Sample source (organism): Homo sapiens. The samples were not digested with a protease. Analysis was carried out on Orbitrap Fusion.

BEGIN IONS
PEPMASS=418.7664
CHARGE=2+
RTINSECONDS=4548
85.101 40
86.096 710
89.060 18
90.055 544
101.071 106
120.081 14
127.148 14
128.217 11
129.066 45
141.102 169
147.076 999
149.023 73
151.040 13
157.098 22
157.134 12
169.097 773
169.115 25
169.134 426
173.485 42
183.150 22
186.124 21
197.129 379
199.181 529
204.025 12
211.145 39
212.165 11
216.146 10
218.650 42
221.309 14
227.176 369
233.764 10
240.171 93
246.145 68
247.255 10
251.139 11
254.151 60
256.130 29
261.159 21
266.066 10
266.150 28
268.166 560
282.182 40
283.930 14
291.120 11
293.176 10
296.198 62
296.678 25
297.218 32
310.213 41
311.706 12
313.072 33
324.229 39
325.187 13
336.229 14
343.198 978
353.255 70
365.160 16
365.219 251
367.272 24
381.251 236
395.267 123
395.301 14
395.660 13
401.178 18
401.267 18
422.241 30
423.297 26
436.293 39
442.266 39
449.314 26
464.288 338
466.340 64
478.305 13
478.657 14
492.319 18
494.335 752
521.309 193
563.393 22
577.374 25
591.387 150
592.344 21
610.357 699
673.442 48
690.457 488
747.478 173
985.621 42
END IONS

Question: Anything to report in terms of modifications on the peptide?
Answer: No.

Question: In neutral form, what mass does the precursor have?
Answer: 835.518 Da, which is the difference m/z − 1.00728 multiplied by 2.

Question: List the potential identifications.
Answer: LLPAVPVGA, 99%

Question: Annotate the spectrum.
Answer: y2 at 147.076, y4 at 343.198, int PA at 169.097, b5 at 494.335, imm L/I at 86.096, y7 at 610.357, int PAV at 268.166, y1 at 90.055, a2 at 199.181, b7 at 690.457, int VP-CO at 169.134, int VP at 197.129, b2 at 227.176, int PAVPV at 464.288, int PAVP at 365.219, int LPAV at 381.251, int PAVPVG at 521.309, b8 at 747.478, int PA-CO at 141.102, b6 at 591.387, b4 at 395.267, y3 at 246.145, a5 at 466.340, int VPV at 296.198, int PVG at 254.151, y2-H2O at 129.066, int LPA at 282.182, int LP at 211.145, b3 at 324.229, y5 at 442.266, a4 at 367.272, int LP-CO at 183.150, a6 at 563.393, int VG at 157.098, y4-H2O at 325.187

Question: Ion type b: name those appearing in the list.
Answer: b2, b3, b4, b5, b6, b7 and b8.

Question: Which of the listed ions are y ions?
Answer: y1, y2, y3, y4, y5 and y7.